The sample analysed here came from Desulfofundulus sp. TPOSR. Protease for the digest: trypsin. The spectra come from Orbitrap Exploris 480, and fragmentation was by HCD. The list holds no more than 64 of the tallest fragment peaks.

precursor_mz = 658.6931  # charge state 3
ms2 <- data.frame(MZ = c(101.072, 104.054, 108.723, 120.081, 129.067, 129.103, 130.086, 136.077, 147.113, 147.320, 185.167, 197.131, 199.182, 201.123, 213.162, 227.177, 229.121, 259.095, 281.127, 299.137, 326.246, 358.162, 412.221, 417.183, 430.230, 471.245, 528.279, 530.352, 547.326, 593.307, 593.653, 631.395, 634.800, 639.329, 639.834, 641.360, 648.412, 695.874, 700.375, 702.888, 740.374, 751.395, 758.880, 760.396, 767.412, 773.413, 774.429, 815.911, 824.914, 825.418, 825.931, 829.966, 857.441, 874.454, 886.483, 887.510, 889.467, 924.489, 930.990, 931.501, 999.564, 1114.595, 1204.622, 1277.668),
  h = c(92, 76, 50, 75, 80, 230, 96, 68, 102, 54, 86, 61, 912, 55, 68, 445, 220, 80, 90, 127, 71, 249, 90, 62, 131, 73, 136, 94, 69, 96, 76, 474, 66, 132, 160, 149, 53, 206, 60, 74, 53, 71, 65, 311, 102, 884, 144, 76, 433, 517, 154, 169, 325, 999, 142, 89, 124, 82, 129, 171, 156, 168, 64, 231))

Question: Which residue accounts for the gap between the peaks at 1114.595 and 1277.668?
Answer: They sit 163.073 apart, and that matches tyrosine (Y) (residue mass 163.063).

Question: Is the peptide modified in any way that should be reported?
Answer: No, there is none to report.

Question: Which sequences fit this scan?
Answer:
1. IIVEEIYDLSVRNPGEK | near certain, 99%

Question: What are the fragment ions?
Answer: y1-H2O (129.103); y1-NH3 (130.086); Y immonium (136.077); y1 (147.113); int. IV-CO (185.167); a2 (199.182); int. LS (201.123); int. IV (213.162); b2 (227.177); int. VE (229.121); int. EE (259.095); b3 (326.246); int. VEE (358.162); y4-H2O (412.221); y4 (430.230); int. IVEE (471.245); y11²⁺ (639.329); y11²⁺+i (639.834); y12²⁺ (695.874); y6 (700.375); y13-H2O²⁺ (751.395); y13²⁺ (760.396); y14-H2O²⁺ (815.911); y14²⁺ (824.914); y14²⁺+i (825.418); y15²⁺ (874.454); y8 (886.483); y16²⁺ (930.990); y9 (999.564); y10 (1114.595); y11 (1277.668)

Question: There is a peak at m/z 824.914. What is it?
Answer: The peak at m/z 824.914 is the ion y14²⁺, which here means the last 14 residues (EEIYDLSVRNPGEK), charge 2+.

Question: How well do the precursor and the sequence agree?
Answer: The calculated value is m/z 658.6896, and the resulting error is +5.3 ppm.